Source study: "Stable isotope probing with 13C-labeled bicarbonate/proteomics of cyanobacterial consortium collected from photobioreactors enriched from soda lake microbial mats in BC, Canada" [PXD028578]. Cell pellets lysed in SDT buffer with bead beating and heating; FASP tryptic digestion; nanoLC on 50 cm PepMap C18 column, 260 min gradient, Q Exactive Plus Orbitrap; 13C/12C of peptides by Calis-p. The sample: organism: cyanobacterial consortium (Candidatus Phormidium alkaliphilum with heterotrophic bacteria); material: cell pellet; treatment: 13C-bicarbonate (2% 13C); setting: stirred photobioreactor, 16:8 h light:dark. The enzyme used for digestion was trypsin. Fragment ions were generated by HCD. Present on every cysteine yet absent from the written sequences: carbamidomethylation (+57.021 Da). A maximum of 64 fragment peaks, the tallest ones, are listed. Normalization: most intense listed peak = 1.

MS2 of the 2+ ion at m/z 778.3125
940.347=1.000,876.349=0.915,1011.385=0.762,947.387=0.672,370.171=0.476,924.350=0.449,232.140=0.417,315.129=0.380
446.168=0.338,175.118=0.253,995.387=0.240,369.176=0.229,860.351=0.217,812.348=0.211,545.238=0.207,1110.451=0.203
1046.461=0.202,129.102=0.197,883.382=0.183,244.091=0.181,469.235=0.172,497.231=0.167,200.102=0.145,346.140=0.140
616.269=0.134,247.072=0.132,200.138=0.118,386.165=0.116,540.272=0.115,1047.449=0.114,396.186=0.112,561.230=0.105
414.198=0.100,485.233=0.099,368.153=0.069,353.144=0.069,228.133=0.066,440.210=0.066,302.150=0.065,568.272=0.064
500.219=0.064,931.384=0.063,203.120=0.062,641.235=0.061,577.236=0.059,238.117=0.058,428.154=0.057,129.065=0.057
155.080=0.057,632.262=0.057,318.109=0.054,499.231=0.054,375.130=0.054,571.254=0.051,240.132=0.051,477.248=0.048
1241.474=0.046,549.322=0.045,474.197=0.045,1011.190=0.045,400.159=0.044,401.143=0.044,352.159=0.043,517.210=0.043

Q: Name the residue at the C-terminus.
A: R, arginine.

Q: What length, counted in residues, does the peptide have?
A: 15 residues.

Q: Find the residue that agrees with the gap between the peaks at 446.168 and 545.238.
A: Here the gap is 99.070, a match for valine (V) with its residue mass of 99.068.

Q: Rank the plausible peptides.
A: AGADMVAPSDM[Oxidation]M[Oxidation]DGR (prob. 0.99)

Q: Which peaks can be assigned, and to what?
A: 175.118 is y1, 232.140 is y2, 641.235 is y5, 940.347 is y8, 1011.385 is y9, 1110.451 is y10, 1241.474 is y11, 129.065 is b2, 200.102 is b3, 315.129 is b4, 446.168 is b5, 545.238 is b6, 616.269 is b7, 577.236 is y5-CH4SO, 876.349 is y8-CH4SO, 947.387 is y9-CH4SO, 428.154 is b5-H2O, 244.091 is GAD internal, 302.150 is MVA internal, 318.109 is ADM internal, 346.140 is DMV internal, 375.130 is GADM internal